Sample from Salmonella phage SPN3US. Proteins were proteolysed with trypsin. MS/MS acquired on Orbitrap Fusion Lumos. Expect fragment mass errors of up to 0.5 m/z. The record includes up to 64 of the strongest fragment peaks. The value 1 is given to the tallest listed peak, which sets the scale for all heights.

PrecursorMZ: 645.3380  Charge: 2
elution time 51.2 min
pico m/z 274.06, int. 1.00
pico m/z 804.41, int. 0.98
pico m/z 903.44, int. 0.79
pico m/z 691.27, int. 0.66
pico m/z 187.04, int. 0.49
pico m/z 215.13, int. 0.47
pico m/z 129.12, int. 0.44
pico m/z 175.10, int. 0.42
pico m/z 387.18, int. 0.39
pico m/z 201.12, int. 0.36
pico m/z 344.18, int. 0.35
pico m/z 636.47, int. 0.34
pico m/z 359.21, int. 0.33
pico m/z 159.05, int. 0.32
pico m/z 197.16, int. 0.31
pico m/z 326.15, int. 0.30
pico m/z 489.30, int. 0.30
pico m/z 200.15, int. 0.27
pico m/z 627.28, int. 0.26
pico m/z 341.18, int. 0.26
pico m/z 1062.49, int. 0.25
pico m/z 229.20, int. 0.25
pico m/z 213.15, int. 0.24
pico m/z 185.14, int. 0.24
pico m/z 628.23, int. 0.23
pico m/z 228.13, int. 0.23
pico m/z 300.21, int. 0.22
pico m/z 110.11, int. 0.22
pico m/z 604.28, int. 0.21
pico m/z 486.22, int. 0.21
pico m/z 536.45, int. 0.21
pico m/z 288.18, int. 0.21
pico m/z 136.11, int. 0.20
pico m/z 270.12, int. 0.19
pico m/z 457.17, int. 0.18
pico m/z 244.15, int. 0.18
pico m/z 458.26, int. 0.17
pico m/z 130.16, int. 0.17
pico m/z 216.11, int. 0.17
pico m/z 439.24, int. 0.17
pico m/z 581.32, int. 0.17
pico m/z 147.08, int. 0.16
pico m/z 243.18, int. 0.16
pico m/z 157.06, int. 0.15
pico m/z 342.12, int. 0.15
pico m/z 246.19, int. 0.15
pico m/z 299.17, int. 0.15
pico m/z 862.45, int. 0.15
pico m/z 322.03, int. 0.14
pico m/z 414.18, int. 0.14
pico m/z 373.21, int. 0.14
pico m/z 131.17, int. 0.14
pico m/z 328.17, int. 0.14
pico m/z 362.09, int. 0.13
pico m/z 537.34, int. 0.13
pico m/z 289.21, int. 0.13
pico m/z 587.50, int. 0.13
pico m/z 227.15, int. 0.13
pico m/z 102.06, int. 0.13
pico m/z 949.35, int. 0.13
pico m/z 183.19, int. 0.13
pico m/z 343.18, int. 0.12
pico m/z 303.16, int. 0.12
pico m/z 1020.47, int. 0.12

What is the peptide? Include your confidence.
#1 SADIVLSDTNVR, 95%

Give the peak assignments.
b3 at 274.06, y7 at 804.41, y8 at 903.44, y6 at 691.27, y1 at 175.10, b4 at 387.18, precursor-H2O^2 at 636.47, a4 at 359.21, b2 at 159.05, y4 at 489.30, y5 at 604.28, b5 at 486.22, b6-H2O at 581.32, y1-H2O at 157.06

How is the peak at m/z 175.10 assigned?
The annotation at m/z 175.10 is y1, which stands for the last residue (R), charge 1+.

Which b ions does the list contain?
b2, b3, b4 and b5.